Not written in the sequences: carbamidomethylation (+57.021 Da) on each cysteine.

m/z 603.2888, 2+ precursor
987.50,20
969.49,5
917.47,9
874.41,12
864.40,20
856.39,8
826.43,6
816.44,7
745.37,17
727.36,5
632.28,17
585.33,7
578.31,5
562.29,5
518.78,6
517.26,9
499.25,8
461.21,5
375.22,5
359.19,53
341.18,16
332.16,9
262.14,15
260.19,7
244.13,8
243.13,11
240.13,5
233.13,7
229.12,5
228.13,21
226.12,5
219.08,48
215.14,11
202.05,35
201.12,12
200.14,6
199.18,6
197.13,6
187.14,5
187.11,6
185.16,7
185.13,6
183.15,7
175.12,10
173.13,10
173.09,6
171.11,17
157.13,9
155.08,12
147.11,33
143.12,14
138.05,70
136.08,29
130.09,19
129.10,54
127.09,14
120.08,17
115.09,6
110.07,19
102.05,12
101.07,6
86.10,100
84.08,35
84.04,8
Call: AM(+15.99)IELDGTPN(+0.98)K
Certainty: 99%
Modifications: oxidation on M2 and deamidation on N10 | Formula: C50H84N12O20S | Error: -1.2 ppm | Intensity explained: 53% | Cleavages seen: 8 of 10 | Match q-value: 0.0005 | Stretches of unproven order: A1-M2, G7-T8
Fragment matches: 84.04 = Imm-E-H2O; 84.08 = Imm-K-NH3; 86.10 = Imm-L/I; 102.05 = Imm-E; 129.10 = y1-H2O; 130.09 = y1-NH3; 147.11 = y1; 155.08 = b2-CH4SO; 219.08 = b2; 244.13 = y2-H2O; 262.14 = y2; 332.16 = b3; 341.18 = y3-H2O; 359.19 = y3; 461.21 = b4; 499.25 = y5-H2O; 517.26 = y5; 632.28 = y6; 727.36 = y7-H2O; 745.37 = y7; 856.39 = y8-H2O; 874.41 = y8; 969.49 = y9-H2O; 987.50 = y9

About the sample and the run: Proteins were digested with trypsin. Setup: Q Exactive Plus, HCD.